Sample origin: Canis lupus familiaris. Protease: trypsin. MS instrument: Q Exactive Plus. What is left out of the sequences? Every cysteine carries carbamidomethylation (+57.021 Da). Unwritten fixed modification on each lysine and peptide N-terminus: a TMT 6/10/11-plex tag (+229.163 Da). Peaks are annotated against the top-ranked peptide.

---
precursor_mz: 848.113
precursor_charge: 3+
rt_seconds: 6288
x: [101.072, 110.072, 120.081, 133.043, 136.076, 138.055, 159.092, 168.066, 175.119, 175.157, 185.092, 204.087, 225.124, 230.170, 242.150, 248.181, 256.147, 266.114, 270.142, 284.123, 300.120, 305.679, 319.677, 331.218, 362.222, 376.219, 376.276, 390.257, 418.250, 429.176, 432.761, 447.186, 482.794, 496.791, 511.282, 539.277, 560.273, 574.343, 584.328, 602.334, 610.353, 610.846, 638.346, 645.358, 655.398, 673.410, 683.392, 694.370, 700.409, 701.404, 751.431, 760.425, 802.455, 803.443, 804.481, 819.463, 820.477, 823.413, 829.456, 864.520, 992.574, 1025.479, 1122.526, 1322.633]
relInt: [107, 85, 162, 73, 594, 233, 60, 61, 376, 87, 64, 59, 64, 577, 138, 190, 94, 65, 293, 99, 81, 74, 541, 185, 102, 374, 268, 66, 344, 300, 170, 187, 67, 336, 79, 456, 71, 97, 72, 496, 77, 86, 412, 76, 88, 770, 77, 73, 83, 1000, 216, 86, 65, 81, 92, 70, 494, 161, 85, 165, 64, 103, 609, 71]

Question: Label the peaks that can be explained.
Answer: 101.072 -> Imm-Q, 110.072 -> Imm-H, 120.081 -> Imm-F, 133.043 -> Imm-C(cam), 175.119 -> y(1), 185.092 -> internal-PS, 230.170 -> intact tag, 242.150 -> internal-LQ, 270.142 -> b(3) 2+, 300.120 -> internal-PSD, 319.677 -> b(4) 2+, 376.219 -> b(5) 2+, 432.761 -> b(6) 2+, 496.791 -> b(7) 2+, 511.282 -> a(3), 539.277 -> b(3), 602.334 -> b(9)-NH3 2+, 610.353 -> a(4), 610.846 -> b(9) 2+, 638.346 -> b(4), 645.358 -> b(10)-H2O 2+, 694.370 -> y(5), 751.431 -> b(5), 823.413 -> y(6), 864.520 -> b(6), 992.574 -> b(7), 1025.479 -> y(8), 1122.526 -> y(9), 1322.633 -> y(11)

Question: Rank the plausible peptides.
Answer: DGHVILQLDSIPSDEFLCVR, near certain